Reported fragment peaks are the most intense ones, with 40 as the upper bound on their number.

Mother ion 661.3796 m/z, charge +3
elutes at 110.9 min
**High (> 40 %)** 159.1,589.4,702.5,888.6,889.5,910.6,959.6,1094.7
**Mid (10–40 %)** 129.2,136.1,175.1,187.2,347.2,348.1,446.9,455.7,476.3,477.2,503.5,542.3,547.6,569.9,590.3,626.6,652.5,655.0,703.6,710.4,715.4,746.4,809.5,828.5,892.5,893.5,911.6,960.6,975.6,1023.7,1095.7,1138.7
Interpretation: KWNLPAVTIAWLLETAR
Estimated confidence: very strong
PTMs: none
Formula: C94H148N24O23
Matched intensity: 77%
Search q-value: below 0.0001
Species: Homo sapiens
Measured neutral mass: 1981.117 Da
Order not fixed by the main ion series: K1-L4, P5-A6, T15-A16
Assignments:
  175.1 y1
  347.2 y3
  476.3 y4
  589.4 y5
  702.5 y6
  888.6 y7
  959.6 y8
  542.3 b4
  710.4 b6
  809.5 b7
  910.6 b8
  455.7 b8^2
  1023.7 b9
  1094.7 b10
  892.5 b8-18
  446.9 b8-18^2
  503.5 b9-18^2
  159.1 immonium W
  477.2 y4 isotope
  590.3 y5 isotope
  703.6 y6 isotope
  889.5 y7 isotope
  893.5 b8-18 isotope
  911.6 b8 isotope
  960.6 y8 isotope
  1095.7 b10 isotope

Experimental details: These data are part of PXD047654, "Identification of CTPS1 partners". Organism of origin: Homo sapiens. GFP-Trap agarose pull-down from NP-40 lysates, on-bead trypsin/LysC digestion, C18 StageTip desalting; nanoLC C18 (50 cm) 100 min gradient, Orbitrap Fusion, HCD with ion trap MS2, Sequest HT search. Sample details: strain: HEK293T; material: cells; extract: GFP-Trap immunoprecipitate, on-bead tryptic digest. Protease used: trypsin. How were the spectra acquired? On Orbitrap Fusion, using HCD. The fragment scans are low resolution (about ±0.5 m/z).